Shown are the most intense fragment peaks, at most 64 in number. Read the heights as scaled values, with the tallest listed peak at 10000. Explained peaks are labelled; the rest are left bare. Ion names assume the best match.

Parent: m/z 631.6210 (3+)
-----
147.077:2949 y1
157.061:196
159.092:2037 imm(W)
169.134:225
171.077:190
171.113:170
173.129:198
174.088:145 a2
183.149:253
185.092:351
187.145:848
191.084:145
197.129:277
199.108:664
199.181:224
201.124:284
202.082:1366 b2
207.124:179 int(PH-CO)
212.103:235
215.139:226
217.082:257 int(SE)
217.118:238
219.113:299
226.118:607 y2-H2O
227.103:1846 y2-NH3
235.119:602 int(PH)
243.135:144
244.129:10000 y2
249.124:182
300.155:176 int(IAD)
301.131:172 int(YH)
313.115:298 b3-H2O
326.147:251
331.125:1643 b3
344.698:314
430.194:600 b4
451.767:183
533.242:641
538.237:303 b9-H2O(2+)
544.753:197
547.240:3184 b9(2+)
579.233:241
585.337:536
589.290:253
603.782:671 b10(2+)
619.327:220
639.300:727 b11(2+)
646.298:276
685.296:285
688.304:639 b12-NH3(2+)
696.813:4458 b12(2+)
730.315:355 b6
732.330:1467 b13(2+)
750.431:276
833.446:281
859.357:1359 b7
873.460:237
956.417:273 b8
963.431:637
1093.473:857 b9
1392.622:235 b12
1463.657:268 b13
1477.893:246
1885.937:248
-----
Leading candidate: NSEVYHEPHIADAWPQ (0.90)
Calculated mass: 1891.8489 Da | Error: -4.1 ppm | Bond coverage: 13 of 15 | From protein: Multifunctional procollagen lysine hydroxylase and glycosyltransferase LH3 (Plod3, Q9R0E1) | Protein's organism: Mus musculus | Observed mass: 1891.841 Da | Stretches of unproven order: N1-S2, Y5-H6

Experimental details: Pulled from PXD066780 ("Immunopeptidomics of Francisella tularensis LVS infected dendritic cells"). MHC-II (I-Ab) complexes were immunoprecipitated with Y-3P antibody, acid-eluted and cleaned by SCX and C18 solid-phase extraction. Bacterial pellets were lysed in SDC and digested with Lys-C/trypsin. Nano-LC C18 reversed phase with positive-mode HCD DDA on a Q Exactive. The peptides went into the measurement without being digested by a protease. The instrument in this experiment was Q Exactive.